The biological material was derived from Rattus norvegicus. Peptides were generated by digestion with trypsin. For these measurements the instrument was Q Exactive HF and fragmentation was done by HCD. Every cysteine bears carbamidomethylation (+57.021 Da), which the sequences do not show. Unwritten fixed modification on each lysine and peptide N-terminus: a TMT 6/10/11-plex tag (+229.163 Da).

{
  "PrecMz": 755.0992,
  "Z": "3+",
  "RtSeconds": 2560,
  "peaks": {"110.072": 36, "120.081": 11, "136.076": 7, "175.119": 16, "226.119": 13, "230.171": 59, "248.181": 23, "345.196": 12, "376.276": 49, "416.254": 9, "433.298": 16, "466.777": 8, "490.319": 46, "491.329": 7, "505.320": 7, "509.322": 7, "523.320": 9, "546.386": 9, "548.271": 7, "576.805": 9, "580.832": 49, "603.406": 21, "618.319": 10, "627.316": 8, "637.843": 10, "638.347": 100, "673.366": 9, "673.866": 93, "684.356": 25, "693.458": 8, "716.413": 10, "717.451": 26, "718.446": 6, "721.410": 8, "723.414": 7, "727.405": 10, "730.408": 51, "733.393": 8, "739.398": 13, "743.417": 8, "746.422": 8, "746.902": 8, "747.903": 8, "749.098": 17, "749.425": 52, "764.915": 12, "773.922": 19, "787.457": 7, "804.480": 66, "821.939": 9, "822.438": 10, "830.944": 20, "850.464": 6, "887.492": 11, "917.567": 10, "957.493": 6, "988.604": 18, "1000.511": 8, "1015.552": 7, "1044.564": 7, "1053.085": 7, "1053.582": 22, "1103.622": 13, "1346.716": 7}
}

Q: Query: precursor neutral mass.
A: With 1.00728 as the proton mass, (m/z − 1.00728) × 3 = 2262.276 Da.

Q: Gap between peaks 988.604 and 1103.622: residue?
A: The residue mass of aspartate (D) is 115.027, which matches the gap of 115.018.

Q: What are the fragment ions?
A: cleaved tag at 230.171 | b1 at 345.196 | y1 at 376.276 | b3²⁺ at 416.254 | b4²⁺ at 466.777 | y2 at 490.319 | b5²⁺ at 523.320 | b6²⁺ at 580.832 | y3 at 603.406 | b7²⁺ at 638.347 | b8²⁺ at 673.866 | y4 at 717.451 | b9-H2O²⁺ at 721.410 | b9²⁺ at 730.408 | prec-H2O³⁺ at 749.098 | prec-NH3³⁺ at 749.425 | b10-H2O²⁺ at 764.915 | b10²⁺ at 773.922 | y5-NH3 at 787.457 | y5 at 804.480 | b11-H2O²⁺ at 821.939 | b11-NH3²⁺ at 822.438 | b11²⁺ at 830.944 | b12²⁺ at 887.492 | y6 at 917.567 | y7 at 988.604 | y8 at 1103.622 | b8 at 1346.716

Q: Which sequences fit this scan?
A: DKETLDDAISNLNK - almost certain, 99%